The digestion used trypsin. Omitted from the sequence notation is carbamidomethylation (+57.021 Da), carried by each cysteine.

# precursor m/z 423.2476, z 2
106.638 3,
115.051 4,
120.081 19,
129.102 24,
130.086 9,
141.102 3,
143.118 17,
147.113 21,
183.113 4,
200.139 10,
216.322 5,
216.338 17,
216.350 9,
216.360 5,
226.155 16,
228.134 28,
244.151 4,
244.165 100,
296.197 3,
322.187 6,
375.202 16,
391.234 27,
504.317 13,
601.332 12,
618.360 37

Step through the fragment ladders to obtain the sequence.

The uncharged mass of the precursor at m/z 423.2476 (2+) is 844.481 Da.

y series, C-terminal end first, starting from the mass of water plus a proton (19.018):
y1 147.113: +128.095 = K
y2 244.165: +97.052 = P
y3 391.234: +147.069 = F
y4 504.317: +113.083 = L/I
y5 618.360: +114.043 = N
The whole peptide (MH+) lies 227.13 above the last y ion, matching tentatively A + R, or L/I + N, or Q + V, order unknown

Reading from the N-terminal end, the b series starts at a proton (1.007):
b? 115.051: +114.044 = perhaps N, or G + G
b? 228.134: +113.083 = L/I

These steps get as far as {114.044}LNLFPK, leaving the gaps open. Read L as L or I.

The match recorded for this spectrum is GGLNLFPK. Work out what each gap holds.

114.044 Da is GG, whose residues add up to 114.043.
The whole peptide comes to 844.481 Da, against 844.481 measured.

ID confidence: firm, 99%
Identified fragments: y2+ = 244.165, y5+ = 618.360, b3+ = 228.134, y3+ = 391.234, y1-H2O+ = 129.102, y1+ = 147.113, immonium F = 120.081, y2-H2O+ = 226.155, internal-NLF = 375.202, y4+ = 504.317, y5-NH3+ = 601.332, a3+ = 200.139, y1-NH3+ = 130.086, b2+ = 115.051, y4-NH3++ = 244.151